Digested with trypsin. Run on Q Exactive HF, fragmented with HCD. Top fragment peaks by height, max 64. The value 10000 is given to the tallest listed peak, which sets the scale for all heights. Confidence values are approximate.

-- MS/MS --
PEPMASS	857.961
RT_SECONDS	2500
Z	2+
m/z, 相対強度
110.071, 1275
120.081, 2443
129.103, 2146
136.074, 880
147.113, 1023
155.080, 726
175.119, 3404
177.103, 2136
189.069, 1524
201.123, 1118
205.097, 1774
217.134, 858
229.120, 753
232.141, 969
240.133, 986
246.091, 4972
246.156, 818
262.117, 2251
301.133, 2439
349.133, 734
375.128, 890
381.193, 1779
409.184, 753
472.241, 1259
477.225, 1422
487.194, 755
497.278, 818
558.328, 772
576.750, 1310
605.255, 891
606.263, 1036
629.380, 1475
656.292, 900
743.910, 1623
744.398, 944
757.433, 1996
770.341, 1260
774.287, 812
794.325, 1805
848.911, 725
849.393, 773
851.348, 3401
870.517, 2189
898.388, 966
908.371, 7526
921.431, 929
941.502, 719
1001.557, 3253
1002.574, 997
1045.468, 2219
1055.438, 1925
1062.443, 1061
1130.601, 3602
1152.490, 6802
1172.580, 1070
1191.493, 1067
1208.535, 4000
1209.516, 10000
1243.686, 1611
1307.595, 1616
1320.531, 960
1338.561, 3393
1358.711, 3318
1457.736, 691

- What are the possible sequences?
  VEKDLEMLQAAQALR
Confidence: confident

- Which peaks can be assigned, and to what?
  y1+ 175.119
a2+ 201.123
b2+ 229.120
b4+ 472.241
y6+ 629.380
y13++ 743.910
y7+ 757.433
y8+ 870.517
y9+ 1001.557
y10+ 1130.601
y11+ 1243.686
y12+ 1358.711
Apparently also in the isolation window: MGGMEGPFGGGMENMGR, charge 2, m/z 857.85; its peaks: b2+ 189.069, y2+ 232.141, b3+ 246.091, y4+ 477.225, y5+ 606.263, y7+ 794.325, y8+ 851.348, y9+ 908.371, y10+ 1055.438, y11+ 1152.490, y12+ 1209.516, y13+ 1338.561